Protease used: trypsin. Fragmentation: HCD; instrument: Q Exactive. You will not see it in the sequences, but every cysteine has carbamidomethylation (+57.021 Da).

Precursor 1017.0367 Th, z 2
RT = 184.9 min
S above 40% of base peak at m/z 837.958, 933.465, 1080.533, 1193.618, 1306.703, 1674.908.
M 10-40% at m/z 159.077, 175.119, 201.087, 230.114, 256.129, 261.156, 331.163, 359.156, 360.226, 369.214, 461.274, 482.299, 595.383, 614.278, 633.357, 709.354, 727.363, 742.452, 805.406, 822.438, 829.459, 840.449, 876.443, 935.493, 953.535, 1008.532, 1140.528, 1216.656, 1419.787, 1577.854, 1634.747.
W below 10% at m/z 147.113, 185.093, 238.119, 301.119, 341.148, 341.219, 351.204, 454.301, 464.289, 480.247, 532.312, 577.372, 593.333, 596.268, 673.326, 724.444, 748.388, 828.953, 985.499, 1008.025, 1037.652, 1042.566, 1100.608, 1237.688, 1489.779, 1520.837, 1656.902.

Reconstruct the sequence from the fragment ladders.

Charge 2+ and m/z 1017.0367 put the neutral mass of the precursor at 2032.059 Da.

y series | from C-terminus | start H2O + H+ (19.018):
y1 147.113: +128.095 = K
y2 261.156: +114.043 = N
y3 360.226: +99.070 = V
y4 461.274: +101.048 = T
y5 532.312: +71.038 = A
y6 633.357: +101.045 = T
y7 748.388: +115.031 = D
y8 805.406: +57.018 = G
y9 876.443: +71.037 = A
y10 933.465: +57.022 = G
y11 1080.533: +147.068 = F
y12 1193.618: +113.085 = L/I
y13 1306.703: +113.085 = L/I
y14 1419.787: +113.084 = L/I
y15 1520.837: +101.050 = T
y16 1577.854: +57.017 = G
y17 1674.908: +97.054 = P
Subtracting the last y ion from MH+: 358.16 = a gap that this step does not resolve

Series: b; read from: N-terminus; start: a proton (1.007):
b2 159.077: +158.070 = a gap (could be A + S, or G + T, in either order)
b3 230.114: +71.037 = A
b4 359.156: +129.042 = E
b? 614.278: +255.122 = a gap that this step does not resolve
b? 727.363: +113.085 = L/I
b? 840.449: +113.086 = L/I
b? 953.535: +113.086 = L/I
b? 1100.608: +147.073 = F

These singly charged ions give only part of the sequence: [gap 158.070]AEPGTLLLFGAGDTATVNK. Mass does not tell L from I, so L stands for either.

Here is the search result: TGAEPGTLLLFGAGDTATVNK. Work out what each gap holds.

Gap 158.070 -> TG (158.069)
The peptide's calculated mass is 2032.048 Da.

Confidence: 99%
Explained peaks:
y1 147.113
y2 261.156
y3 360.226
y4 461.274
y5 532.312
y6 633.357
y7 748.388
y8 805.406
y9 876.443
y10 933.465
y11 1080.533
y12 1193.618
y13 1306.703
y14 1419.787
y15 1520.837
y16 1577.854
y17 1674.908
y17++ 837.958
b2 159.077
b3 230.114
b4 359.156
b7 614.278
b8 727.363
b9 840.449
b10 953.535
b11 1100.608
y17-H2O 1656.902
y17-H2O++ 828.953
b4-H2O 341.148
b7-H2O 596.268
b8-H2O 709.354
b9-H2O 822.438
a4 331.163
p-H2O++ 1008.025
int. AE 201.087
int. PGT-H2O 238.119
int. PGT 256.129
int. PGTL 369.214
int. PGTLL 482.299
int. PGTLLL 595.383
y17-H2O++ 13C 829.459
p-H2O++ 13C 1008.532